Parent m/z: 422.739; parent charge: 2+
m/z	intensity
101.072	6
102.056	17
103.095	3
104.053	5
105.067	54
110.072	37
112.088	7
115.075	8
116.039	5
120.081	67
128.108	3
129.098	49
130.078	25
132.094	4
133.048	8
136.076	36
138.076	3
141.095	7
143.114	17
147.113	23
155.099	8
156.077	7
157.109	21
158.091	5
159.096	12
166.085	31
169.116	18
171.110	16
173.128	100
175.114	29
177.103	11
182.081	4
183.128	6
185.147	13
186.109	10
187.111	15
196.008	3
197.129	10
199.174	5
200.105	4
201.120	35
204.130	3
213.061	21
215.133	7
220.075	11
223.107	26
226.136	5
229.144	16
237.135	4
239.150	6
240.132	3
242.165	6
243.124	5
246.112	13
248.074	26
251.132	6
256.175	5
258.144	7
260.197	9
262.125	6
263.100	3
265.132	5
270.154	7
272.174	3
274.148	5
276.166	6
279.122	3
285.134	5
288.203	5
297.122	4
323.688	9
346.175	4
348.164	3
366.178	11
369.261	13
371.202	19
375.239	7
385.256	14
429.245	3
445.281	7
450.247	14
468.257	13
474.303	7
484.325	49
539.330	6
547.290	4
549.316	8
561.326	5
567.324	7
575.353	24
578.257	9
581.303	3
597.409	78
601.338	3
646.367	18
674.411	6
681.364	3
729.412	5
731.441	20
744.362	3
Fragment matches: none
Putative peptide: no confident match
Precursor neutral mass: 843.463 Da

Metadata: organism=Homo sapiens. The protein sample was treated with trypsin for digestion. For these measurements the instrument was Q Exactive.